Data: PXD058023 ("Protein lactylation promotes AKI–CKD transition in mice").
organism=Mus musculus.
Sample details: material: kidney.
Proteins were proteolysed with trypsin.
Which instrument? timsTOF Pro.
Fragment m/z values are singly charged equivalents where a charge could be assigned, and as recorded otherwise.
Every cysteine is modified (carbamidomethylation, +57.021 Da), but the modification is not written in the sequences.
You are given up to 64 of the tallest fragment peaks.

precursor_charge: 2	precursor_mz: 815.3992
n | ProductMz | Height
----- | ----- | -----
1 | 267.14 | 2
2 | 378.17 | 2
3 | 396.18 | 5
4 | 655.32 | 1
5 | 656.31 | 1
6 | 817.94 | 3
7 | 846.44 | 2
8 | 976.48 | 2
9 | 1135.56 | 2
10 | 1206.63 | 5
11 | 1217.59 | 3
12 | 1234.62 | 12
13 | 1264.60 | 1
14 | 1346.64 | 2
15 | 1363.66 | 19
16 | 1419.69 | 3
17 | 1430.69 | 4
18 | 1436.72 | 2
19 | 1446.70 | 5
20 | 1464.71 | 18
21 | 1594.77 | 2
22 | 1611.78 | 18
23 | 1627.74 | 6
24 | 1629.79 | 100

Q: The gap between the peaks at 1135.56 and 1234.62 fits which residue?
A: The gap is 99.06, which matches valine (V), residue mass 99.07.

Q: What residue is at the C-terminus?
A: It is phenylalanine (F).

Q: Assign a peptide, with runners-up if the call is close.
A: AQQNNVEHK(hib)VETF [high, 90%]

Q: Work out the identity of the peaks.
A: 267.14 [y2] | 378.17 [y3-H2O] | 396.18 [y3] | 655.32 [b6] | 846.44 [y6] | 1135.56 [b9] | 1206.63 [a10] | 1217.59 [b10-NH3] | 1234.62 [b10] | 1346.64 [b11-NH3] | 1363.66 [b11] | 1430.69 [y11] | 1436.72 [a12] | 1446.70 [b12-H2O] | 1464.71 [b12] | 1629.79 [p]

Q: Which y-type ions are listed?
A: y2, y3, y6 and y11.

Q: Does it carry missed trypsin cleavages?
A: Zero missed sites.